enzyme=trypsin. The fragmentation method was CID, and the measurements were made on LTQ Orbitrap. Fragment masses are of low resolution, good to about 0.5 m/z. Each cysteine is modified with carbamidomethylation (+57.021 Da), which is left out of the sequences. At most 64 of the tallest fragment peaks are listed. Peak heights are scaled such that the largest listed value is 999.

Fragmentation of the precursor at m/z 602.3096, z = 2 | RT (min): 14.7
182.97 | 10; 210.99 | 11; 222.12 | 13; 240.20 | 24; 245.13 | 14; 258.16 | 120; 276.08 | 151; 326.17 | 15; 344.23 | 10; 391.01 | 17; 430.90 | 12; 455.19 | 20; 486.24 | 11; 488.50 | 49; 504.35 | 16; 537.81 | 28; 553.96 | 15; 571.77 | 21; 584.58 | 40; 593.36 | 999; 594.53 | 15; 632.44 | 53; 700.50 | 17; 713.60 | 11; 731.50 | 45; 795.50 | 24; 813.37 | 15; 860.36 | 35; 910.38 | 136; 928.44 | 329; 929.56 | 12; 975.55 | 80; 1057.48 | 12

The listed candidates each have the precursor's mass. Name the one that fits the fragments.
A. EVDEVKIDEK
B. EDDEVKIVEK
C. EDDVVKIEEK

A, sequence EVDEVKIDEK. Per candidate, the matched b and y ions number 16 for A, 6 for B and 5 for C.

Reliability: firm
Peak labels:
y2-H2O 258.16
y2 276.08
y8++ 488.50
y9++ 537.81
prec-H2O++ 593.36
y5 632.44
y6 731.50
b7-H2O 795.50
y7 860.36
b8-H2O 910.38
b8 928.44
b8 13C 929.56
y8 975.55